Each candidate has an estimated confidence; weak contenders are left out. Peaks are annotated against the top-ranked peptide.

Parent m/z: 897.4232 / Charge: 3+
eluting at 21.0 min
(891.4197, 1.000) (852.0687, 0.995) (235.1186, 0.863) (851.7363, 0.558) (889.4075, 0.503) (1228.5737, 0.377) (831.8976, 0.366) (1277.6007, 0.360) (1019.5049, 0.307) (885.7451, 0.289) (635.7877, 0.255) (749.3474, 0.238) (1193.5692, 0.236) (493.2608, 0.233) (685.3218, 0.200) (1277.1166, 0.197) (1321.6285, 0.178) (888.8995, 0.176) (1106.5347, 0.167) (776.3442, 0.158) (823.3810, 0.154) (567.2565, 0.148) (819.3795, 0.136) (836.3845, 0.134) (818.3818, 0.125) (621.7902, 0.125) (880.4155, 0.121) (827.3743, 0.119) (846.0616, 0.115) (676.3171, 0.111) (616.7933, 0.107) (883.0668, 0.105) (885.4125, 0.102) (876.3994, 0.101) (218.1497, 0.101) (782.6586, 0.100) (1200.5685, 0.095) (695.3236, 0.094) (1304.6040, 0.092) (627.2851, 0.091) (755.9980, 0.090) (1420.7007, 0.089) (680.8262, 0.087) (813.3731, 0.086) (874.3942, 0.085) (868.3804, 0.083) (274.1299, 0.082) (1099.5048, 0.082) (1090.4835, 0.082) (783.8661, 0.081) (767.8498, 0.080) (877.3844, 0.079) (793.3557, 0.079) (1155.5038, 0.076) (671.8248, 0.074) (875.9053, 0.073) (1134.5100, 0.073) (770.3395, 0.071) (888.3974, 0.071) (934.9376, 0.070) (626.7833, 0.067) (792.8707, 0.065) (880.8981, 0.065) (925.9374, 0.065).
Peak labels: {"218.1497": "y2+ +AK", "493.2608": "y5+ +SST", "695.3236": "y7+ +SD", "823.3810": "y8+ +Q", "1019.5049": "y10+ +PV", "1106.5347": "y11+ +S", "1193.5692": "y12+ +S", "1321.6285": "y13+ +Q", "1420.7007": "y14+ +V", "1228.5737": "y24++", "1277.1166": "y25++ +P", "851.7363": "y25+++", "235.1186": "b2+ +HP", "874.3942": "b8+", "567.2565": "b11++ +TAS", "635.7877": "b12++ +H", "685.3218": "b13++ +V", "749.3474": "b14++ +Q", "792.8707": "b15++ +S", "836.3845": "b16++ +S", "1099.5048": "b21++", "1304.6040": "y13-NH3+", "274.1299": "b3-H2O+", "626.7833": "b12-H2O++", "676.3171": "b13-H2O++", "783.8661": "b15-H2O++", "827.3743": "b16-H2O++", "875.9053": "b17-H2O++", "876.3994": "b17-NH3++", "925.9374": "b18-NH3++", "1134.5100": "b22-NH3++", "891.4197": "precursor-H2O+++", "627.2851": "b12-H2O++ M+1", "852.0687": "y25+++ M+1"}
ID: HPGSSHRDTASHVQSSPVQSDSSTAK
Conf.: confident, 99%
Modified residues: none
Molecular formula: C108H172N38O43
Theoretical neutral mass: 2689.2440 Da
Cleavages seen: 13 of 25
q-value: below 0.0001
Residues whose order the peaks leave open: G3-D8, T9-S11, P17-V18, S20-D21, S22-T24, A25-K26

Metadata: The analysed material came from Homo sapiens. Experimental condition: material: reconstructed human epidermis. Proteins were subjected to digestion with trypsin. The instrument used was Q Exactive HF.